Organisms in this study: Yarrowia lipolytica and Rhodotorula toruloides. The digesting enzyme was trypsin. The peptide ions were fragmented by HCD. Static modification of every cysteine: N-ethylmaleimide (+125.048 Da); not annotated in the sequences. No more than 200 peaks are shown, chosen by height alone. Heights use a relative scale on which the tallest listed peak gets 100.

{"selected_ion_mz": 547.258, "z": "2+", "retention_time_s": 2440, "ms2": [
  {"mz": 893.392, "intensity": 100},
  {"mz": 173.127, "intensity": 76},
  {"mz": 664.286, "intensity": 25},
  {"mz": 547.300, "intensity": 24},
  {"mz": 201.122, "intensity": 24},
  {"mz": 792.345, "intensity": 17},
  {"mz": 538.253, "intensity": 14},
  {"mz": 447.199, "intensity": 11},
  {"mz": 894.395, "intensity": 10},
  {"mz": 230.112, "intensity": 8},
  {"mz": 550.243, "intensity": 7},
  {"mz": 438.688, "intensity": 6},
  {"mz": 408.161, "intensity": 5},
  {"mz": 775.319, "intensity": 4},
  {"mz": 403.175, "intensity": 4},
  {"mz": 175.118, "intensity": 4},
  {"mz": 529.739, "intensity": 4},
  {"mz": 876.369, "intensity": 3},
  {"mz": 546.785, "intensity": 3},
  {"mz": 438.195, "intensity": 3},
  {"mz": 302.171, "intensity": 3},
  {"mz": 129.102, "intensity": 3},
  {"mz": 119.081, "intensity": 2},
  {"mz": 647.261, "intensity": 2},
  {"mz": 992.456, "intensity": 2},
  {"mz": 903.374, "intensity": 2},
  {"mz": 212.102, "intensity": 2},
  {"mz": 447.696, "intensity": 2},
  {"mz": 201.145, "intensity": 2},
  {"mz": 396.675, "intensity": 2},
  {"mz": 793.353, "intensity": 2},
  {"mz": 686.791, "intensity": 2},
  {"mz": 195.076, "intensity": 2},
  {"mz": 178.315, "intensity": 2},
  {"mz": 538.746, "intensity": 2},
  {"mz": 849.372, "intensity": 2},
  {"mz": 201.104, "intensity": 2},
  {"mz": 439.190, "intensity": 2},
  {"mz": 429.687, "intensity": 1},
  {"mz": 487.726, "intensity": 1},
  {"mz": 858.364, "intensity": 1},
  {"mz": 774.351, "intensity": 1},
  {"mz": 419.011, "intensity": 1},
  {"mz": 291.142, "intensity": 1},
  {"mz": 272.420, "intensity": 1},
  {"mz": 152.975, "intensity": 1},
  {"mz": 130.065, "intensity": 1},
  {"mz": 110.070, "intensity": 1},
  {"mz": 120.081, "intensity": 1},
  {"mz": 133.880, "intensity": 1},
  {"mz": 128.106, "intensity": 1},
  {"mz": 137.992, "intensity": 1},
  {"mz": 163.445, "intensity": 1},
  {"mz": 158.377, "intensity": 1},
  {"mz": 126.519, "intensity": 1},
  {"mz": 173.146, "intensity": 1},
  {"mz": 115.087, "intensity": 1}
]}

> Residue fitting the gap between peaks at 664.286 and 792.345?
gap=128.059; residue=glutamine (Q); residue mass=128.059

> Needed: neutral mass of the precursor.
Take the m/z, subtract 1.00728, multiply what remains by 2, and you get 1092.501 Da.

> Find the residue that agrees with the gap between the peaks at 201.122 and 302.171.
Difference 101.049, in line with threonine (T) (residue mass 101.048).

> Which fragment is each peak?
imm(F)	120.081
a2	173.127
y1	175.118
b2	201.122
int TQ-H2O	212.102
int TQ	230.112
b3	302.171
y5^2	396.675
y2	403.175
y6-H2O^2	438.195
y6-NH3^2	438.688
y6-NH3^2 M+1	439.190
y6^2	447.199
y7-H2O^2	487.726
prec-H2O^2	538.253
prec-NH3^2	538.746
y3	550.243
y4-NH3	647.261
y4	664.286
y5-NH3	775.319
y5	792.345
y5 M+1	793.353
y6-NH3	876.369
y6	893.392
y6 M+1	894.395
y7	992.456

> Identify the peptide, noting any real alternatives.
1. TVTQNFCR, 99%